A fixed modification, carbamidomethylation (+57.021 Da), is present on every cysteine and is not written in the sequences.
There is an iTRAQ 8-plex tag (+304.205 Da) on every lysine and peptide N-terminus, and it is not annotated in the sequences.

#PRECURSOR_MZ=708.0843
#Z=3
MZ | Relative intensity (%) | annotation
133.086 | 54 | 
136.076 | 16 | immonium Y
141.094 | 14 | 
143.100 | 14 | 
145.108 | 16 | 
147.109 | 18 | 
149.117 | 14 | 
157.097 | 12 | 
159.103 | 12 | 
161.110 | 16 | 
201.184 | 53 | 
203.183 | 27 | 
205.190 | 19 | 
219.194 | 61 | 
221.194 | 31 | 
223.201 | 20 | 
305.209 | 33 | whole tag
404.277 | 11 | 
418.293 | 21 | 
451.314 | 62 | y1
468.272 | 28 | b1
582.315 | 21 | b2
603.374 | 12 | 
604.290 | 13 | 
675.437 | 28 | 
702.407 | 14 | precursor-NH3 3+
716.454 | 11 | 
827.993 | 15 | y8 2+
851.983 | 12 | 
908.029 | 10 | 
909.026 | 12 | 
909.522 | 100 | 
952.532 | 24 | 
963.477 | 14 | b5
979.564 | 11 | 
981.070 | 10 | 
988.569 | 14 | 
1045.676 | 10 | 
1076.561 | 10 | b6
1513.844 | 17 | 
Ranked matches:
1. YNFSFLYKK | 99%
Mods: only the fixed ones
Molecular formula: C82[13C]21H156N21[15N]3O23
Calculated monoisotopic mass: 2121.2391 Da
Mass error: -3.8 ppm
Explained intensity: 24%
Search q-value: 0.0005
From protein: Transmembrane protein (PTTT1_LOCUS33271, A0A8J9SB09)
Taxon: Phaeodactylum tricornutum
Neutral mass: 2121.231 Da

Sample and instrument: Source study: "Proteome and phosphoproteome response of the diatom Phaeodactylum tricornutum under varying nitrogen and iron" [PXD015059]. Organism: Phaeodactylum tricornutum. Recorded for this sample: material: cells. Proteins were digested with trypsin. The mass spectrometer used for acquisition was LTQ Orbitrap Velos.